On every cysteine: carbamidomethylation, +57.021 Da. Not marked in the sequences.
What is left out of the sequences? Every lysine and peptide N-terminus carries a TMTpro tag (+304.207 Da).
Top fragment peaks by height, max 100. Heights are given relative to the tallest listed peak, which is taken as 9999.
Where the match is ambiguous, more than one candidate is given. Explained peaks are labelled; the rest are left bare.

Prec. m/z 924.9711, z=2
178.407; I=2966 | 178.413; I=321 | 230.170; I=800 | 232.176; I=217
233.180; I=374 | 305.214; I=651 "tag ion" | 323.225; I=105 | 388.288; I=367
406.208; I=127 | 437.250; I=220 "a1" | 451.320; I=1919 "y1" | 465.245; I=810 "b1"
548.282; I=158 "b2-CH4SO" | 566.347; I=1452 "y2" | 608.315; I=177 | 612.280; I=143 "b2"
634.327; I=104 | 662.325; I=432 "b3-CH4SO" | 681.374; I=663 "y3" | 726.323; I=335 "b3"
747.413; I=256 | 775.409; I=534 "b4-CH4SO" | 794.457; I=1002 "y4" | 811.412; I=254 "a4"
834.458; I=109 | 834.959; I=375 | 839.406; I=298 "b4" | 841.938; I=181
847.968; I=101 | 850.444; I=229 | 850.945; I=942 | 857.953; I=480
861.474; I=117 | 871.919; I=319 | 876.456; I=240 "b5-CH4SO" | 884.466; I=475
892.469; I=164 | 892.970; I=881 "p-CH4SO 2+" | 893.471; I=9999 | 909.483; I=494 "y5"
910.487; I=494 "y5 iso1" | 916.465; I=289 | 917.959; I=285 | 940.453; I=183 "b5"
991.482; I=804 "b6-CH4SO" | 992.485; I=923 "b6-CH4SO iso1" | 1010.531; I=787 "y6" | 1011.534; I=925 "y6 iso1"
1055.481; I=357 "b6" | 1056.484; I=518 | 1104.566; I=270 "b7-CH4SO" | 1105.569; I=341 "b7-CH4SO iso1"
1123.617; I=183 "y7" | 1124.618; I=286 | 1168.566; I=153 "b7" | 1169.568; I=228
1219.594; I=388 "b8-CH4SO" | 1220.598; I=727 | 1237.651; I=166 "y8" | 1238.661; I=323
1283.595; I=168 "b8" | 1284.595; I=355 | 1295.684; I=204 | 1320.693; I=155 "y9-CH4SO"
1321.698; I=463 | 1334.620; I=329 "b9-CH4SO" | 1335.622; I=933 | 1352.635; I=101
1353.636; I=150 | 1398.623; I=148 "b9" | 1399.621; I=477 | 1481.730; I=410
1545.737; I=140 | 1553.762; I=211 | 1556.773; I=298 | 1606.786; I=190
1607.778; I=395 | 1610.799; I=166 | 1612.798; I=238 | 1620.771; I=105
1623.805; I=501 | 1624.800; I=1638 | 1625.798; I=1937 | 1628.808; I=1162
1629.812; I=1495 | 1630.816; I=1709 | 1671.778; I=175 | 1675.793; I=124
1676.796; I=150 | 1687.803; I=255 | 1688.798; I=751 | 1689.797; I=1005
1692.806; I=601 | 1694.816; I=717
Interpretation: CM(ox)NITDIDDK
Posterior probability: 99%
Mods: oxidation on M2; Calculated mass: 1847.9254 Da; Share of listed intensity explained: 31%; Cleavages seen: 9 of 9; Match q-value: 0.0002; Organism: Homo sapiens; Observed mass: 1847.928 Da; Termini: one end was not made by the enzyme

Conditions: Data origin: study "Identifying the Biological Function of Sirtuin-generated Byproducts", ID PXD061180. The sample derives from Homo sapiens. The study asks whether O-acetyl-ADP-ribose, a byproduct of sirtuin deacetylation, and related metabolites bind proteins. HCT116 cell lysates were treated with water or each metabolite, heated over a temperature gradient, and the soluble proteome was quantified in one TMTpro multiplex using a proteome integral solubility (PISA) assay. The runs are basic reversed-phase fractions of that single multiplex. Sample conditions: strain: HCT116; material: cell lysate; extract: soluble fraction after 48-58 °C heat gradient; multiplexed treatments: water control, O-acetyl-ADP-ribose, ADP-ribose, nicotinamide, NAD, AMP (1 mM each). The proteins underwent trypsin digestion. Mass spectrometer: Orbitrap Fusion Lumos. Fragmentation method: HCD.